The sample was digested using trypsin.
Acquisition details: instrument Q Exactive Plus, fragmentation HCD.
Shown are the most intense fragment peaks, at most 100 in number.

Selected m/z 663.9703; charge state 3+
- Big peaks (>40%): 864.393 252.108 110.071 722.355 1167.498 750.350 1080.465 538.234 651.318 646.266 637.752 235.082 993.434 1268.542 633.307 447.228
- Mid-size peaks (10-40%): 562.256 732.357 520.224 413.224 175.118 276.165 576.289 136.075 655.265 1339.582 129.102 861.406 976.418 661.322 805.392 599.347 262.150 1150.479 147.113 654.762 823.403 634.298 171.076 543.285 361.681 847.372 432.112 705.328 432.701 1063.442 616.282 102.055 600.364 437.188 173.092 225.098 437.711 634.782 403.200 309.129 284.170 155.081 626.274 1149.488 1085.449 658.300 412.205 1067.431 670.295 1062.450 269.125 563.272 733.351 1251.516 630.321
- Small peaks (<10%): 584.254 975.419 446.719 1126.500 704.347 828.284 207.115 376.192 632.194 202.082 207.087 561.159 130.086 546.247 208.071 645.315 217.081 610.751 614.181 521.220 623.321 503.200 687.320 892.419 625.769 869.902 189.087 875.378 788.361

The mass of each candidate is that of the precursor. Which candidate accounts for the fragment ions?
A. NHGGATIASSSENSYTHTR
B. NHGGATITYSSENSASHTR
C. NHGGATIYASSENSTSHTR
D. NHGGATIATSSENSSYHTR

Choice D (NHGGATIATSSENSSYHTR).

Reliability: 0.99
Fragment matches:
y1	175.118
y2	276.165
y3	413.224
y3 2+	207.115
y4	576.289
y6	750.350
y7	864.393
y7 2+	432.701
y8	993.434
y9	1080.465
y10	1167.498
y10 2+	584.254
y11	1268.542
y11 2+	634.782
y12	1339.582
y12 2+	670.295
y17 2+	869.902
b2	252.108
b3	309.129
b5	437.188
b6	538.234
b7	651.318
b8	722.355
b8 2+	361.681
b9	823.403
b9 2+	412.205
b12	1126.500
y7-NH3	847.372
y8-H2O	975.419
y9-H2O	1062.450
y9-NH3	1063.442
y10-H2O	1149.488
y10-NH3	1150.479
y11-NH3	1251.516
y11-H2O 2+	625.769
b2-NH3	235.082
b6-H2O	520.224
b7-H2O	633.307
b7-NH3	634.298
b8-H2O	704.347
b8-NH3	705.328
b9-H2O	805.392
b9-H2O 2+	403.200
b10-H2O	892.419
b10-H2O 2+	446.719
a7	623.321
parent-NH3 3+	658.300
internal-AT-H2O	155.081
internal-TS-H2O	171.076
internal-AT	173.092
internal-TS	189.087
internal-NS	202.082
internal-SE	217.081
imm(E)	102.055
imm(H)	110.071
imm(Y)	136.075
y11-H2O 2+ isotope	626.274